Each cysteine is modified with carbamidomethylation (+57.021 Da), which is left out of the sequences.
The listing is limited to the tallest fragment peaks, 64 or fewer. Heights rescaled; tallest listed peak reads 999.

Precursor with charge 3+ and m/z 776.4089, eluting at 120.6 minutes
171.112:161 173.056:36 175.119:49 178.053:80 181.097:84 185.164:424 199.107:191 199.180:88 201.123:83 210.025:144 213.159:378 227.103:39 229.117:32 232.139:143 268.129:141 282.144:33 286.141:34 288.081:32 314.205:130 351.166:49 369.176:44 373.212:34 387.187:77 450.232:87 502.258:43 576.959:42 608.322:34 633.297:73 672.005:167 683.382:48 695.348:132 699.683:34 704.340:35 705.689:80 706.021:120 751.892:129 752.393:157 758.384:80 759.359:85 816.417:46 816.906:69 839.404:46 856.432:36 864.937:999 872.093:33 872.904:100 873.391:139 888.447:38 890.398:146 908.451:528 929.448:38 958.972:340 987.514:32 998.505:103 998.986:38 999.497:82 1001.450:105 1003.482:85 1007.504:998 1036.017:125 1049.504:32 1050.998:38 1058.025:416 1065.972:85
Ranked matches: {"LVTPTSPELSSGFTFFRVEGR": "almost certain, 99%"}
PTMs: none
Elemental formula: C106H163N27O32
Theoretical neutral mass: 2326.1957 Da
Precursor error: +3.9 ppm
Explained intensity: 74%
Cleavages seen: 12 of 20
Source protein: PvdN (pvdN, G3XCY5)
Taxon: Pseudomonas aeruginosa
Measured neutral mass: 2326.205 Da
Ions assigned: internal-TP-CO 171.112 | y1 175.119 | y3 2+ 181.097 | a2 185.164 | internal-TP 199.107 | internal-VT 201.123 | b2 213.159 | internal-PE 227.103 | internal-VE 229.117 | y2 232.139 | internal-PTS-H2O 268.129 | internal-PTS 286.141 | b3 314.205 | y6-H2O 2+ 373.212 | internal-TPTS 387.187 | y10 2+ 608.322 | y18 3+ 672.005 | y12 2+ 695.348 | y19 3+ 705.689 | y19 3+ M+1 706.021 | y13 2+ 751.892 | y13 2+ M+1 752.393 | y14 2+ 816.417 | y15-NH3 2+ 856.432 | y15 2+ 864.937 | y16 2+ 908.451 | y17 2+ 958.972 | y18-H2O 2+ 998.505 | y18-NH3 2+ 998.986 | y18 2+ 1007.504 | y19-NH3 2+ 1049.504 | y19 2+ 1058.025

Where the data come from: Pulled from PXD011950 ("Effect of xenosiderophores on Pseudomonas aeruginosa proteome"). Organism of origin: Pseudomonas aeruginosa PAO1. Cells lysed by sonication; protein precipitated with ammonium acetate in methanol, reduced, alkylated and digested with trypsin; nanoLC-MS/MS on an EASY-nLC 1000 with a Q Exactive Plus, label-free shotgun proteomics. Sample conditions: strain: PAO1; material: cell lysate; medium: iron-starvation medium. The enzyme used for digestion was trypsin.